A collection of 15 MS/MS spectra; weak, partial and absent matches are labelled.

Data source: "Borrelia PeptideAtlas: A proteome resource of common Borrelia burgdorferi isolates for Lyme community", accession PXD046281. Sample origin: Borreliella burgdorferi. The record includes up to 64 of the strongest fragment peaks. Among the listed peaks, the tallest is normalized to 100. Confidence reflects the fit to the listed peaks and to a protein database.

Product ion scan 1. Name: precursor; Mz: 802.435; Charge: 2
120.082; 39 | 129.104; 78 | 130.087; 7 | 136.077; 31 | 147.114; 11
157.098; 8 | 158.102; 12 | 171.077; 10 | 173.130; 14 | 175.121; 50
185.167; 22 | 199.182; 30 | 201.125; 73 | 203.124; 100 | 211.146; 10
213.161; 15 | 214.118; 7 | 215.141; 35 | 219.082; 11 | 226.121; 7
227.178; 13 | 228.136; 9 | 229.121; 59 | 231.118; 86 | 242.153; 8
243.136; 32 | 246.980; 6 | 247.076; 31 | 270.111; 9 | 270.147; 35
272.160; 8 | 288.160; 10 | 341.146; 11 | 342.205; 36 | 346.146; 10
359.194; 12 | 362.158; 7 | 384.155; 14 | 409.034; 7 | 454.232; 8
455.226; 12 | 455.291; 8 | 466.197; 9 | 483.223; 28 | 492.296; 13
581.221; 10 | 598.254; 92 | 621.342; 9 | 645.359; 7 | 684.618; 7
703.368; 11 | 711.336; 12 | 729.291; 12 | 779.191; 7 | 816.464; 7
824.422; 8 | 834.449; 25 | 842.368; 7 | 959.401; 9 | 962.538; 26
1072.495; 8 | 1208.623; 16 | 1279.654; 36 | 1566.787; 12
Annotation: no assignments
Leading candidate: not identified

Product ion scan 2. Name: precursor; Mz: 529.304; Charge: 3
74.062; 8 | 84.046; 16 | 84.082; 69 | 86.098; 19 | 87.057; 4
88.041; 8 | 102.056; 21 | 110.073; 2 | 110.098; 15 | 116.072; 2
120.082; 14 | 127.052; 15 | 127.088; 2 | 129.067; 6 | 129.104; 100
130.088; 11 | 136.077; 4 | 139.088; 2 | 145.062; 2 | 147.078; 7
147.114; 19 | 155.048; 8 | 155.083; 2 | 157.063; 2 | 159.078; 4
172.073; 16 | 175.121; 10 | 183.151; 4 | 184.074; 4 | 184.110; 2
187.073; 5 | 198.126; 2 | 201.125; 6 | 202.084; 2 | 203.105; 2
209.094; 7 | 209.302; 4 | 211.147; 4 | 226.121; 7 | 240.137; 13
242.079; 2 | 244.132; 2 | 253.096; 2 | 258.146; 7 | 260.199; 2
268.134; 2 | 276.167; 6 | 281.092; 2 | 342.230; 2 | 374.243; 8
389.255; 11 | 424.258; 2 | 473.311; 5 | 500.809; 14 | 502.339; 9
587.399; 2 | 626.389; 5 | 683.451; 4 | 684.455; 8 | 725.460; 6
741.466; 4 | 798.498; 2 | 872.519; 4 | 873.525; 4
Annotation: no assignments
Leading candidate: no confident match

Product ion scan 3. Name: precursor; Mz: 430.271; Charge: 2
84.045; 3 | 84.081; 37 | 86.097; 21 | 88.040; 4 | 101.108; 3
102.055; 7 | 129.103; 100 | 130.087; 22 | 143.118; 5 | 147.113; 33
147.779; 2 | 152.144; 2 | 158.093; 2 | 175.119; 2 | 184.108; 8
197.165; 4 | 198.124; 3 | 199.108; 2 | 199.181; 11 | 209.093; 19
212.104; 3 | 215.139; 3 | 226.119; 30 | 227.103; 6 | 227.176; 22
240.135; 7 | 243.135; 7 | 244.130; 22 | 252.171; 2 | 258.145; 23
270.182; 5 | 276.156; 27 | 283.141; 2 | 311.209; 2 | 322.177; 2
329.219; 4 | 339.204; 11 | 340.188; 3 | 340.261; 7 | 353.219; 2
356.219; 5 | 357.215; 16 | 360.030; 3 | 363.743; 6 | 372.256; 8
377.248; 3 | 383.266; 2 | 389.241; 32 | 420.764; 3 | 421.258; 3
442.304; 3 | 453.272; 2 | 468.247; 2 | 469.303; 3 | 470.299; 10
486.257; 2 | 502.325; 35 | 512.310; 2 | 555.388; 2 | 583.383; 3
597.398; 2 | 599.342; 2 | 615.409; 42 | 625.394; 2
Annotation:
147.113 → y1
276.156 → y2
389.241 → y3
502.325 → y4
615.409 → y5
372.256 → y6 2+
244.130 → b2
357.215 → b3
470.299 → b4
583.383 → b5
129.103 → y1-H2O
130.087 → y1-NH3
258.145 → y2-H2O
597.398 → y5-H2O
363.743 → y6-NH3 2+
226.119 → b2-H2O
227.103 → b2-NH3
339.204 → b3-H2O
340.188 → b3-NH3
453.272 → b4-NH3
88.040 → a1
329.219 → a3
442.304 → a4
555.388 → a5
420.764 → precursor-H2O 2+
421.258 → precursor-NH3 2+
199.181 → int(LL-CO)
215.139 → int(LE-CO)
227.176 → int(LL)
243.135 → int(LE)
340.261 → int(LLL)
356.219 → int(LLE)
469.303 → int(LLLE)
84.045 → immonium E-H2O
84.081 → immonium K-NH3
86.097 → immonium L/I
101.108 → immonium K
102.055 → immonium E
Leading candidate: N[Deamidated]KLLLEK via the M+1 peak (confidence 99%)
Monoisotopic mass: 857.5222 Da

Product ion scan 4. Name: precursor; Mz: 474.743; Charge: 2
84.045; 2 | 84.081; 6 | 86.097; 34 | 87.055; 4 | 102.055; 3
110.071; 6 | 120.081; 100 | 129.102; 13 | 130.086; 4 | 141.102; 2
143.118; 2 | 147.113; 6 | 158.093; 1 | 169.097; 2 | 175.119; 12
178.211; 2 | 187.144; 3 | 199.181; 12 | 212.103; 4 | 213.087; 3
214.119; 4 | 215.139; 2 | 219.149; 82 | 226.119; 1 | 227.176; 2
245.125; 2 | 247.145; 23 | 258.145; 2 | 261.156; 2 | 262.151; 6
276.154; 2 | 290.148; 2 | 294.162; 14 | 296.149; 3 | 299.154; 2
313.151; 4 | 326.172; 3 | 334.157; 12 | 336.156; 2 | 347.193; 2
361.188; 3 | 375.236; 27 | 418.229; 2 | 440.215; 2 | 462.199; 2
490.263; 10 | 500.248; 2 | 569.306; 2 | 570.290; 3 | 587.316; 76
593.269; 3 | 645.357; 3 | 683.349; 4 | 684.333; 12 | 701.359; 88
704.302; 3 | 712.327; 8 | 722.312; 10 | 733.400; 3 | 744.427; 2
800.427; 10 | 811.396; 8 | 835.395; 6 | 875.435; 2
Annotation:
175.119 → y1
262.151 → y2
375.236 → y3
490.263 → y4
587.316 → y5
294.162 → y5 2+
701.359 → y6
800.427 → y7
247.145 → b2
361.188 → b3
158.093 → y1-NH3
245.125 → y2-NH3
569.306 → y5-H2O
570.290 → y5-NH3
683.349 → y6-H2O
684.333 → y6-NH3
219.149 → a2
212.103 → int(NP)
213.087 → int(PD)
214.119 → int(VN)
326.172 → int(PDI)
440.215 → int(NPDI)
86.097 → immonium L/I
87.055 → immonium N
120.081 → immonium F
Leading candidate: FVNPDISR via the M+1 peak (confidence 90%)
Monoisotopic mass: 946.4872 Da

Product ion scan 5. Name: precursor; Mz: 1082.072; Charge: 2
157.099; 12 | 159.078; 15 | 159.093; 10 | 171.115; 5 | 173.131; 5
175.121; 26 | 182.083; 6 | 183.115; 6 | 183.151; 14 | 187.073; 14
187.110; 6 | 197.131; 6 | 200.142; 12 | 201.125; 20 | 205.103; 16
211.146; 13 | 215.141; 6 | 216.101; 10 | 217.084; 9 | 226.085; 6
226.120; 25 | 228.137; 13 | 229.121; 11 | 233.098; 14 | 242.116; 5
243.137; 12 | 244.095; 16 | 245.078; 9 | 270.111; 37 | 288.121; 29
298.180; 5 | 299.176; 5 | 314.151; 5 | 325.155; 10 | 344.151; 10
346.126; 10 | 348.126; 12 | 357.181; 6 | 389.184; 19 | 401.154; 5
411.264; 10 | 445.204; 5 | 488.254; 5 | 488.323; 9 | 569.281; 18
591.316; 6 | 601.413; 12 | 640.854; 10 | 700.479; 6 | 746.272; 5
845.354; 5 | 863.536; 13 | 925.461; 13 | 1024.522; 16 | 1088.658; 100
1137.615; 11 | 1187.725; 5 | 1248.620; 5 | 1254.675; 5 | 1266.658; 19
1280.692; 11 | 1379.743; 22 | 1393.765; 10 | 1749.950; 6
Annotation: no assignments
Leading candidate: unidentified

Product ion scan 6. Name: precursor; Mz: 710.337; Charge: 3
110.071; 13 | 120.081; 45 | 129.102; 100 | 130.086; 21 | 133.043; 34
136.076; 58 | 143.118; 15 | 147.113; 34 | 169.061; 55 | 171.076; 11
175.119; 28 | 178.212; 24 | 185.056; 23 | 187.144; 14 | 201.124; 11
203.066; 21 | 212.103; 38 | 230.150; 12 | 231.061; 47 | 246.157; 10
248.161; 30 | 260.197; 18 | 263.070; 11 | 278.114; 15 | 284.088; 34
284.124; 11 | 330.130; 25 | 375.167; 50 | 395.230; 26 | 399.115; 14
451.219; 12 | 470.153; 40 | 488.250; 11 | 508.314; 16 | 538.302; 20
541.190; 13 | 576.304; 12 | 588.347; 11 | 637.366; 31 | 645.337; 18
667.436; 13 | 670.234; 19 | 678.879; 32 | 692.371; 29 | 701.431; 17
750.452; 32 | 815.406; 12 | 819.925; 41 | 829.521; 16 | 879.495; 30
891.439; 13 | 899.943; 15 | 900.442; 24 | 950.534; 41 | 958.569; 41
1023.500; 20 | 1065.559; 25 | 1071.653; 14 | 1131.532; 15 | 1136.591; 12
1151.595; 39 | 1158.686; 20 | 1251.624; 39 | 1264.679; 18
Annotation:
147.113 → y1
248.161 → y2
395.230 → y3
508.314 → y4
1023.500 → y8
1151.595 → y9
576.304 → y9 2+
1264.679 → y10
819.925 → y13 2+
899.943 → y14 2+
231.061 → b2
330.130 → b3
129.102 → y1-H2O
130.086 → y1-NH3
230.150 → y2-H2O
203.066 → a2
375.167 → int(PNY)
488.250 → int(PNYI)
120.081 → immonium F
133.043 → immonium C(cam)
136.076 → immonium Y
900.442 → y14 2+ 13C
Leading candidate: DDVC[Carbamidomethyl]PNYIKEQEEIFTK via the M+1 peak (confidence 99%)
Monoisotopic mass: 2126.9830 Da

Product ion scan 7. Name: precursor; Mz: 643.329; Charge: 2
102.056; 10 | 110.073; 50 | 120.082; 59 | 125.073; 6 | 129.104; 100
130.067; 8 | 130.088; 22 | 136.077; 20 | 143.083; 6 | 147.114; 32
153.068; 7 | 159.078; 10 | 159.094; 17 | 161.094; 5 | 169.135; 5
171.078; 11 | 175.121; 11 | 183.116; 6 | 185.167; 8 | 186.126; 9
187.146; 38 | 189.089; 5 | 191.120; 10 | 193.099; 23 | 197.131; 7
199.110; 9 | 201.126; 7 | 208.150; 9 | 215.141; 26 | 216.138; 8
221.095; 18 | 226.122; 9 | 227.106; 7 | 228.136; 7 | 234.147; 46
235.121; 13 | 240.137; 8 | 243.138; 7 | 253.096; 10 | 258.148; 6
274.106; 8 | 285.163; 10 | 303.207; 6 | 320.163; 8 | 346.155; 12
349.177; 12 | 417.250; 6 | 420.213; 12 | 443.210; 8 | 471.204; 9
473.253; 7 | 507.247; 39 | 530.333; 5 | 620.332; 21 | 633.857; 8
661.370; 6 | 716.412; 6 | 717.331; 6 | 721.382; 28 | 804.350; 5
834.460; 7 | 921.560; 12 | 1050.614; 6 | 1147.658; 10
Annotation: no assignments
Leading candidate: unknown

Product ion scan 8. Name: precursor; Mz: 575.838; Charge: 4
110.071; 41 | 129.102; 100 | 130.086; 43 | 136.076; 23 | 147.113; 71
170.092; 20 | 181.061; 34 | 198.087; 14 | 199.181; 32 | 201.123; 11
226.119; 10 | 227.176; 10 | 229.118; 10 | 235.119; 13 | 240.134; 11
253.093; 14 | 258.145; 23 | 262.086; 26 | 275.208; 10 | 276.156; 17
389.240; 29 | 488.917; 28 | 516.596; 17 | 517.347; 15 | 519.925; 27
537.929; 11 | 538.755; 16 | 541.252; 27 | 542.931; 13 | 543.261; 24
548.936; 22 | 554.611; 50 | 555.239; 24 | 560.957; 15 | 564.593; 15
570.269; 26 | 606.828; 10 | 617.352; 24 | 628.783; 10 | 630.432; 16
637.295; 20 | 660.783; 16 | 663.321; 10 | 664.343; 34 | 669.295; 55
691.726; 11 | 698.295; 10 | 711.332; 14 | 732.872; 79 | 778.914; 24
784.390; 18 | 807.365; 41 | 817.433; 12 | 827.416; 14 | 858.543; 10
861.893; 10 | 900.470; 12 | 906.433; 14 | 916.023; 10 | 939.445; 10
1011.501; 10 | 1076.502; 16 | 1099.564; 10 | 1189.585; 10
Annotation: no assignments
Leading candidate: not identified

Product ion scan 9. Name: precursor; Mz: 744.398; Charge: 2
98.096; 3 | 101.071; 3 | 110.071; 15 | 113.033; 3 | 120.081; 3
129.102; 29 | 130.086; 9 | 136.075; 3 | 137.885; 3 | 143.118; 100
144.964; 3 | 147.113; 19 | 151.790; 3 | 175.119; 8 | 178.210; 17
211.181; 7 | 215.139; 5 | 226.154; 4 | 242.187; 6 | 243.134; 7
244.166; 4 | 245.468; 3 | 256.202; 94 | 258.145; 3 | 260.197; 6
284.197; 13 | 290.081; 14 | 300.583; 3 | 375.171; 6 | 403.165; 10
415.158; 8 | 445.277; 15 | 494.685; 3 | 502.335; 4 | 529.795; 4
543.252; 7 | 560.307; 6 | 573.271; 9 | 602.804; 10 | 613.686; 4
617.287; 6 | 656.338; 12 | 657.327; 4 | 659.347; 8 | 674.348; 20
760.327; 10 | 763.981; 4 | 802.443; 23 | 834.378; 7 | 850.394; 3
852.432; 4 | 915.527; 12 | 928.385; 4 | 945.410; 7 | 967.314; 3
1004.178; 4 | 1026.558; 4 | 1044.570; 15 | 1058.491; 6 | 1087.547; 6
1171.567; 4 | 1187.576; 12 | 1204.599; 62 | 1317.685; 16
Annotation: no assignments
Leading candidate: no reliable match

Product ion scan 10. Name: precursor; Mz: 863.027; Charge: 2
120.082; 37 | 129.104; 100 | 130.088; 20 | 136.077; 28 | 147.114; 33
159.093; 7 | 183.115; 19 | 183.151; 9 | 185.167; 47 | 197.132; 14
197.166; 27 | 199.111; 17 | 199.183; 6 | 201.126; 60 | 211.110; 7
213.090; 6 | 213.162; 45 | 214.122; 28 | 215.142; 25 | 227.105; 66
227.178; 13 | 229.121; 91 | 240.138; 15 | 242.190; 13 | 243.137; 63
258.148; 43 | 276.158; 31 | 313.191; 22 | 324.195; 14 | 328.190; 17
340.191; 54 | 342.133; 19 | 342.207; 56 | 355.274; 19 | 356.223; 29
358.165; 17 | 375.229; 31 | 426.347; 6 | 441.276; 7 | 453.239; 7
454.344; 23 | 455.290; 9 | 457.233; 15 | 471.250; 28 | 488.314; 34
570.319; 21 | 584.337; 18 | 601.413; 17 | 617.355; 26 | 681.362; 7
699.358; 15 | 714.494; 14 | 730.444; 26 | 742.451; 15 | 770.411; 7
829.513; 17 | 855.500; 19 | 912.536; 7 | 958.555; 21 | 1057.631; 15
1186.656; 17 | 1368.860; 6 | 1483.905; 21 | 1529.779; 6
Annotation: no assignments
Leading candidate: no confident match

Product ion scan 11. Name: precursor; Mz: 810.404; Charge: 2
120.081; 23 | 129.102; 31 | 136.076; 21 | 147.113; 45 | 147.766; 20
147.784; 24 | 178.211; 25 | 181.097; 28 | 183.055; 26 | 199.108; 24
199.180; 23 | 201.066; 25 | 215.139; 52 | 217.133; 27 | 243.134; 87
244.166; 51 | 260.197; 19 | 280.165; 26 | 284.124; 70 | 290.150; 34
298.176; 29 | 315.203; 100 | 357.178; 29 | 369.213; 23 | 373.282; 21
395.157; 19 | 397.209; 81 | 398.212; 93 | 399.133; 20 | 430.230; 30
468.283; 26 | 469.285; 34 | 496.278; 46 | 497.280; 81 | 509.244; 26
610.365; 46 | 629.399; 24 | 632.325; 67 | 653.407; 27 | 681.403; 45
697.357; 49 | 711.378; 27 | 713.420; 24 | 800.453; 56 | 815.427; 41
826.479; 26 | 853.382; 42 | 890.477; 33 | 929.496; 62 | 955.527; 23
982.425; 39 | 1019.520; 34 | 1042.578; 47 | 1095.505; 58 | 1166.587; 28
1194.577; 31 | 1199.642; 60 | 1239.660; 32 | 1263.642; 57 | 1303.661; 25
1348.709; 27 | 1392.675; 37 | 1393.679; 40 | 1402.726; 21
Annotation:
147.113 → y1
260.197 → y2
373.282 → y3
629.399 → y6
890.477 → y8
1019.520 → y9
1166.587 → y10
1263.642 → y11
632.325 → y11 2+
243.134 → b2
357.178 → b3
129.102 → y1-H2O
826.479 → y8-CH4SO
955.527 → y9-CH4SO
1199.642 → y11-CH4SO
215.139 → a2
120.081 → immonium F
Leading candidate: LENPFENM[Oxidation]GAQLLK (confidence 90%)
Monoisotopic mass: 1618.8025 Da

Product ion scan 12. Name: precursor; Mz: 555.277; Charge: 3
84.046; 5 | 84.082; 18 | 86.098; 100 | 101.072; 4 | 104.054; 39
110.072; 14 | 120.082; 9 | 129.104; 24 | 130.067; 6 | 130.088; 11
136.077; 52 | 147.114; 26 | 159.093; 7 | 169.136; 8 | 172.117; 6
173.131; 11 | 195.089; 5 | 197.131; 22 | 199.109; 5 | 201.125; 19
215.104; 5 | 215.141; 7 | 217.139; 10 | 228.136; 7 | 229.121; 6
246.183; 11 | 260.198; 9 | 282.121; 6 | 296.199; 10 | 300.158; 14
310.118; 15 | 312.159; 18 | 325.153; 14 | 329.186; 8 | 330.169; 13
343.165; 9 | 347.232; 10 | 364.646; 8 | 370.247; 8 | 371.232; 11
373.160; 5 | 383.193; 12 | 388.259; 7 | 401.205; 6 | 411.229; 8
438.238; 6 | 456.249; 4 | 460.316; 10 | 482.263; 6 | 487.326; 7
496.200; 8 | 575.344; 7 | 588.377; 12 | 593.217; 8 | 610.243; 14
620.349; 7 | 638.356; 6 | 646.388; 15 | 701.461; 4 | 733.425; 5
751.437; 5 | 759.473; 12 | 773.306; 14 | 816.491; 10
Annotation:
147.114 → y1
246.183 → y2
347.232 → y3
460.316 → y4
575.344 → y5
646.388 → y6
759.473 → y7
310.118 → b3
496.200 → b4
610.243 → b5
773.306 → b6
129.104 → y1-H2O
130.088 → y1-NH3
371.232 → y7-H2O 2+
593.217 → b5-NH3
282.121 → a3
173.131 → int(TV-CO)
195.089 → int(GH)
197.131 → int(LT-H2O)
201.125 → int(TV)
215.141 → int(LT)
229.121 → int(DL)
300.158 → int(LAD)
312.159 → int(DLT-H2O)
330.169 → int(DLT)
401.205 → int(ADLT)
84.082 → immonium K-NH3
86.098 → immonium L/I
104.054 → immonium M
110.072 → immonium H
136.077 → immonium Y
159.093 → immonium W
Leading candidate: N[Deamidated]GHWNYMLADLTVK via the M+1 peak (confidence 99%)
Monoisotopic mass: 1661.7872 Da

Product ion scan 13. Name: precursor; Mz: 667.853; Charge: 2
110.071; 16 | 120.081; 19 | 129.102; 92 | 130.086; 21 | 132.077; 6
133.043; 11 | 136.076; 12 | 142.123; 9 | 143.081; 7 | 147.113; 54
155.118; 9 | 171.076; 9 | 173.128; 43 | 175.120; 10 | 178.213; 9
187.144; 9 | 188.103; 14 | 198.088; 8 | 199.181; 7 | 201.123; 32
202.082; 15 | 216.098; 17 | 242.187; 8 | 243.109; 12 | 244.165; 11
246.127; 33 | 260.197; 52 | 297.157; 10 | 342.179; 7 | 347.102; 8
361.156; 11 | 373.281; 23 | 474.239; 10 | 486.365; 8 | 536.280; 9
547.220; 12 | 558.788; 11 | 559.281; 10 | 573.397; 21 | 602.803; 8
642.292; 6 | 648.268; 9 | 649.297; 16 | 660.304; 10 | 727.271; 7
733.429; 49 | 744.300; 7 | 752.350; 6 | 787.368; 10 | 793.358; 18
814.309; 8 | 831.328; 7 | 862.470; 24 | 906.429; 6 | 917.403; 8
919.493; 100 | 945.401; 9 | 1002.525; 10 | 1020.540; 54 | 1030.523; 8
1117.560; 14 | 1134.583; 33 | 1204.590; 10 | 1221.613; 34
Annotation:
147.113 → y1
260.197 → y2
373.281 → y3
486.365 → y4
573.397 → y5
733.429 → y6
862.470 → y7
919.493 → y8
1020.540 → y9
1134.583 → y10
1221.613 → y11
201.123 → b2
129.102 → y1-H2O
130.086 → y1-NH3
242.187 → y2-H2O
1002.525 → y9-H2O
1117.560 → y10-NH3
558.788 → y10-H2O 2+
559.281 → y10-NH3 2+
1204.590 → y11-NH3
602.803 → y11-NH3 2+
297.157 → b3-H2O
744.300 → b7-H2O
831.328 → b8-H2O
945.401 → b9-NH3
173.128 → a2
188.103 → int(NT-CO)
198.088 → int(NT-H2O)
202.082 → int(SN)
216.098 → int(NT)
347.102 → int(GEC[Carbamidomethyl])
361.156 → int(C[Carbamidomethyl]SL)
474.239 → int(C[Carbamidomethyl]SLI)
133.043 → immonium C(cam)
Leading candidate: LSNTGEC[Carbamidomethyl]SLILK (confidence 99%)
Monoisotopic mass: 1333.6912 Da

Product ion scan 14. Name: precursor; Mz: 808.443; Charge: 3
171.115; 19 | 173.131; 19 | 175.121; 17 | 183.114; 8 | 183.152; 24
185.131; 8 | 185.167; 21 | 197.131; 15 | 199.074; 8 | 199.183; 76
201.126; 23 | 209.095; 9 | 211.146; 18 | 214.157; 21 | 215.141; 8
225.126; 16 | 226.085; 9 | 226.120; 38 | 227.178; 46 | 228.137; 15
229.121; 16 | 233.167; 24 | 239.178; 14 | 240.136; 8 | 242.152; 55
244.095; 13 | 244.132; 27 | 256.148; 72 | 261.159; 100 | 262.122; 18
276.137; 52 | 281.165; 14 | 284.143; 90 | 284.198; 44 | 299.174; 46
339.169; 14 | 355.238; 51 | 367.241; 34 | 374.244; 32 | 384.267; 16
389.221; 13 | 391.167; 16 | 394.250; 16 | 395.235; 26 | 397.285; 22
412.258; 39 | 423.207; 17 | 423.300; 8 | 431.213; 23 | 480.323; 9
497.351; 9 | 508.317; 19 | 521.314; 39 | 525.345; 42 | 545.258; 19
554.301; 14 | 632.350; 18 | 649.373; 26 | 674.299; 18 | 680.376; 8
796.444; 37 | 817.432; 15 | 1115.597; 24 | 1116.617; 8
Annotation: no assignments
Leading candidate: no confident match

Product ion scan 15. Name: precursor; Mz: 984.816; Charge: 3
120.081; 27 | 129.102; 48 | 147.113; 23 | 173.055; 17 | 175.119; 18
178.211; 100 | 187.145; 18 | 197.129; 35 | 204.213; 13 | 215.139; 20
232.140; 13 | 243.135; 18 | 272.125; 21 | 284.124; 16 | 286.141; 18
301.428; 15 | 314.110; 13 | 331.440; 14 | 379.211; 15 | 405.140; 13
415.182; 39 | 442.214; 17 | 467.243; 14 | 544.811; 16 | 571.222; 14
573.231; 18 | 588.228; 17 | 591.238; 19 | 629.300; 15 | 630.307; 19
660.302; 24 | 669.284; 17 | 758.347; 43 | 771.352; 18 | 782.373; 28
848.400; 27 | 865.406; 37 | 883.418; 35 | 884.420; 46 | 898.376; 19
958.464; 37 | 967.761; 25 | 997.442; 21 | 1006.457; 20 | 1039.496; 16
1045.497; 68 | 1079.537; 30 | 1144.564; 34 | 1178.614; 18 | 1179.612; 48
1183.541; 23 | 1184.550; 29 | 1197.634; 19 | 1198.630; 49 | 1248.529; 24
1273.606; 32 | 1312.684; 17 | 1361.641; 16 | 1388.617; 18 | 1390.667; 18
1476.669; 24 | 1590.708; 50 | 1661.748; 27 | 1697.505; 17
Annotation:
175.119 → y1
232.140 → y2
379.211 → y3
629.300 → y5
758.347 → y6
958.464 → y8
1045.497 → y9
1144.564 → y10
1273.606 → y11
669.284 → b6
782.373 → b7
883.418 → b8
442.214 → b8 2+
1079.537 → b10
1178.614 → b11
865.406 → b8-H2O
120.081 → immonium F
630.307 → y5 13C
884.420 → b8 13C
1179.612 → b11 13C
Leading candidate: EHSESVITPVVIANSDEVSSIEYSFGR via the M+1 peak (confidence 85%); alternatively EHSESVITPVVIAN[Deamidated]SDEVSSIEYSFGR (confidence 5%)
Monoisotopic mass: 2950.4196 Da